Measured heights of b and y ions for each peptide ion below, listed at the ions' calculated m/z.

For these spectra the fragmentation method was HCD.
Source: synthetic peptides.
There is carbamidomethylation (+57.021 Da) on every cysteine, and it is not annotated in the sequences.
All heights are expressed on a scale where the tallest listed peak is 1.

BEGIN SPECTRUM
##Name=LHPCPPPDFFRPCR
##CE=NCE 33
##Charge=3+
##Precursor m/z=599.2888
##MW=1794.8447
175.119; 0.07 [y1] / 251.150; 0.63 [b2] / 432.202; 0.07 [y3] / 441.724; 0.16 [y6++] / 499.237; 0.01 [y7++] / 508.234; 0.01 [b4] / 547.764; 0.06 [y8++] / 596.290; 0.25 [y9++] / 605.286; 0.01 [b5] / 644.816; 1.00 [y10++] /
724.832; 0.13 [y11++] / 773.358; 0.71 [y12++] / 882.440; 0.08 [y6] / 1094.520; 0.04 [y8] / 1191.573; 0.04 [y9] / 1288.625; 0.08 [y10]
END SPECTRUM

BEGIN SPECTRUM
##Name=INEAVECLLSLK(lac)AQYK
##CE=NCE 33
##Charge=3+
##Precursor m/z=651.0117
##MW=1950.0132
147.113; 0.10 [y1] / 228.134; 0.15 [b2] / 310.176; 0.22 [y2] / 355.198; 0.04 [y5++] / 357.177; 0.11 [b3] / 411.740; 0.05 [y6++] / 428.214; 0.15 [b4] / 438.235; 0.14 [y3] / 455.256; 0.02 [y7++] / 509.272; 0.49 [y4] /
511.798; 0.01 [y8++] / 527.282; 0.14 [b5] / 656.325; 0.10 [b6] / 709.388; 0.60 [y5] / 721.882; 0.01 [b12++] / 797.929; 0.01 [y13++] / 816.356; 0.01 [b7] / 822.472; 0.28 [y6] / 909.504; 1.00 [y7] / 1022.588; 0.34 [y8] /
1135.672; 0.06 [y9]
END SPECTRUM

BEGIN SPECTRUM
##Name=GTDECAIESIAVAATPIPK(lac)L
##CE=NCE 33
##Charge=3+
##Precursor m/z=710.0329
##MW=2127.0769
132.102; 0.04 [y1] / 215.139; 0.05 [y3++] / 332.218; 0.11 [y2] / 429.271; 1.00 [y3]
END SPECTRUM

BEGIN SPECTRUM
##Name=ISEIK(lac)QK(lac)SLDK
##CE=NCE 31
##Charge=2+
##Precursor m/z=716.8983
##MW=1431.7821
147.113; 0.44 [y1] / 201.123; 0.39 [b2] / 262.140; 0.30 [y2] / 330.166; 0.53 [b3] / 375.224; 0.17 [y3] / 386.216; 0.02 [b6++] / 443.250; 0.10 [b4] / 462.256; 0.44 [y4] / 495.777; 0.22 [y7++] / 552.319; 0.16 [y8++] /
643.366; 0.03 [b5] / 660.356; 0.05 [y10++] / 662.372; 0.52 [y5] / 771.425; 0.06 [b6] / 790.430; 0.67 [y6] / 971.541; 0.02 [b7] / 990.547; 1.00 [y7] / 1058.573; 0.03 [b8] / 1103.631; 0.39 [y8] / 1232.673; 0.31 [y9] /
1319.705; 0.33 [y10]
END SPECTRUM

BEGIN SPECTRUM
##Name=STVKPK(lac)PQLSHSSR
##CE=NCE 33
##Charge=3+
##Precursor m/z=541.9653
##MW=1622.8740
175.119; 0.12 [y1] / 189.087; 0.24 [b2] / 243.625; 0.09 [y4++] / 262.151; 0.03 [y2] / 287.141; 0.09 [y5++] / 349.183; 0.15 [y3] / 357.213; 0.06 [b6++] / 405.740; 0.02 [b7++] / 456.238; 0.25 [y8++] / 486.242; 0.26 [y4] /
556.296; 0.12 [y9++] / 573.274; 0.63 [y5] / 604.823; 0.59 [y10++] / 668.870; 0.33 [y11++] / 686.358; 0.38 [y6] / 713.419; 0.25 [b6] / 718.404; 0.08 [y12++] / 814.417; 0.11 [y7] / 911.469; 1.00 [y8] / 938.531; 0.13 [b8] /
1111.585; 0.04 [y9] / 1208.638; 0.11 [y10]
END SPECTRUM

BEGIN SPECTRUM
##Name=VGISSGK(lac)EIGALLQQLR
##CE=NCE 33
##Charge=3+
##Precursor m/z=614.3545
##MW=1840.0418
157.097; 0.06 [b2] / 175.119; 0.19 [y1] / 270.181; 0.05 [b3] / 272.664; 0.02 [y4++] / 288.203; 0.12 [y2] / 329.206; 0.05 [y5++] / 351.195; 0.02 [b7++] / 357.213; 0.06 [b4] / 385.748; 0.02 [y6++] / 415.716; 0.03 [b8++] /
416.262; 0.27 [y3] / 444.245; 0.03 [b5] / 500.769; 0.05 [b10++] / 501.267; 0.03 [b6] / 536.288; 0.01 [b11++] / 544.320; 0.89 [y4] / 657.404; 1.00 [y5] / 701.383; 0.08 [b7] / 770.488; 0.46 [y6] / 830.425; 0.25 [b8] /
841.525; 0.19 [y7] / 898.547; 0.92 [y8] / 943.509; 0.05 [b9] / 1000.531; 0.13 [b10] / 1011.631; 0.15 [y9] / 1071.568; 0.21 [b11] / 1140.674; 0.10 [y10] / 1184.652; 0.05 [b12]
END SPECTRUM

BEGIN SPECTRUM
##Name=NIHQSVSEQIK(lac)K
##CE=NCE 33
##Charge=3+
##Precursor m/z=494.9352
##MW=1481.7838
147.113; 0.41 [y1] / 228.134; 0.09 [b2] / 247.130; 0.04 [b4++] / 290.646; 0.05 [b5++] / 347.229; 1.00 [y2] / 365.193; 0.30 [b3] / 460.313; 0.46 [y3] / 493.252; 0.26 [b4] / 512.246; 0.16 [b9++] / 580.284; 0.53 [b5] /
588.372; 0.34 [y4] / 679.352; 0.09 [b6] / 717.414; 0.21 [y5] / 766.384; 0.07 [b7] / 804.446; 0.60 [y6]
END SPECTRUM

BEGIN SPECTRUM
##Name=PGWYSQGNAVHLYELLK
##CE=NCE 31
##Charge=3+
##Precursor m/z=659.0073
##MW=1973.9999
147.113; 1.00 [y1] / 155.081; 0.63 [b2] / 187.144; 0.04 [y3++] / 260.197; 0.29 [y2] / 333.197; 0.01 [y5++] / 341.161; 0.64 [b3] / 373.281; 0.10 [y3] / 458.269; 0.46 [y7++] / 502.324; 0.08 [y4] / 504.224; 0.24 [b4] /
507.803; 0.06 [y8++] / 543.321; 0.10 [y9++] / 591.256; 0.03 [b5] / 599.275; 0.19 [b11++] / 600.343; 0.11 [y10++] / 628.854; 0.17 [y11++] / 655.817; 0.16 [b12++] / 665.387; 0.23 [y5] / 692.883; 0.04 [y12++] / 719.315; 0.01 [b6] /
736.399; 0.50 [y13++] / 737.349; 0.01 [b13++] / 776.336; 0.03 [b7] / 778.471; 0.28 [y6] / 801.870; 0.21 [b14++] / 817.930; 0.24 [y14++] / 858.412; 0.08 [b15++] / 890.379; 0.04 [b8] / 910.970; 0.10 [y15++] / 914.954; 0.03 [b16++] /
915.530; 0.43 [y7] / 939.481; 0.14 [y16++] / 961.416; 0.12 [b9] / 1014.598; 0.13 [y8] / 1060.485; 0.09 [b10] / 1085.635; 0.08 [y9] / 1199.678; 0.01 [y10] / 1256.700; 0.16 [y11] / 1310.628; 0.02 [b12] / 1384.758; 0.03 [y12] /
1471.790; 0.08 [y13] / 1602.734; 0.01 [b14] / 1715.818; 0.01 [b15]
END SPECTRUM

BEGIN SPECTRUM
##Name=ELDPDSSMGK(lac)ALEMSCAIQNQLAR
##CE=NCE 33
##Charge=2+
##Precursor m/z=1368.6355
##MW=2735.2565
175.119; 0.60 [y1] / 246.156; 0.32 [y2] / 358.161; 0.10 [b3] / 359.240; 0.26 [y3] / 487.299; 0.22 [y4] / 601.342; 0.56 [y5] / 657.273; 0.10 [b6] / 710.837; 0.10 [y12++] / 729.400; 1.00 [y6] / 744.305; 0.21 [b7] /
842.484; 0.46 [y7] / 875.345; 0.12 [b8] / 913.521; 0.47 [y8] / 932.367; 0.13 [b9] / 1132.483; 0.18 [b10] / 1203.520; 0.11 [b11] / 1861.926; 0.17 [y16]
END SPECTRUM